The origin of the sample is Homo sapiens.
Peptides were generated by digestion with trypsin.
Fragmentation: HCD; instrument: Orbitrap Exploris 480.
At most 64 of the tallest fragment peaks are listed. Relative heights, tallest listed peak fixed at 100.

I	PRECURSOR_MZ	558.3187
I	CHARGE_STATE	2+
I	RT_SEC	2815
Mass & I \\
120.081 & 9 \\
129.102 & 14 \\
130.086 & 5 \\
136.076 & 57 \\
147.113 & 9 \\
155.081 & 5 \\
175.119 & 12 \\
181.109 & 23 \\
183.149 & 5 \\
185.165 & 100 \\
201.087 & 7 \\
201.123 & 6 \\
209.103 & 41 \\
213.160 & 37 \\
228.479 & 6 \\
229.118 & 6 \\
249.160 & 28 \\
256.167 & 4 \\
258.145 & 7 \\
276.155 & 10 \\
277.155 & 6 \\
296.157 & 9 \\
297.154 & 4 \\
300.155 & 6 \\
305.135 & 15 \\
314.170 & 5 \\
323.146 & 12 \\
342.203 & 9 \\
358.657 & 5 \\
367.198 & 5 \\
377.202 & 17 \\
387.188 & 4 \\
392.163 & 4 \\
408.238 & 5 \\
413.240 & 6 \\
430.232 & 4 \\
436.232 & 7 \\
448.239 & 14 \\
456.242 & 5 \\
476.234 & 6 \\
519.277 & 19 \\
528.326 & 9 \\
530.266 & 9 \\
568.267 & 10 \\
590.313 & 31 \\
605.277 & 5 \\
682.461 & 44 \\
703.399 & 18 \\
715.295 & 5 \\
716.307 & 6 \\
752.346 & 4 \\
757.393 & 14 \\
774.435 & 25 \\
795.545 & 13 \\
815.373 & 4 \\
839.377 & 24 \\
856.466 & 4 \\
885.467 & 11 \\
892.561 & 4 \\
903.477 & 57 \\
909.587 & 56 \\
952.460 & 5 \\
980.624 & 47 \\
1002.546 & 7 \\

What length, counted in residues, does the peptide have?
11 residues in total.

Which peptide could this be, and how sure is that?
LVEALAAATEK (confident)

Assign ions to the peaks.
y1-H2O+: 129.102
y1-NH3+: 130.086
y1+: 147.113
a2+: 185.165
b2+: 213.160
ALA internal: 256.167
y2-H2O+: 258.145
y2+: 276.155
VEA internal: 300.155
EAL internal: 314.170
b3+: 342.203
y3+: 377.202
b4+: 413.240
y4-H2O+: 430.232
y4+: 448.239
y5+: 519.277
y6+: 590.313
y7+: 703.399
y8+: 774.435
y9-H2O+: 885.467
y9+: 903.477
y10+: 1002.546
Apparently also in the isolation window: YLSFEAEEK (2+), giving b2+ 277.155, y4+ 476.234, y5+ 605.277, y6+ 752.346, y7+ 839.377, y8+ 952.460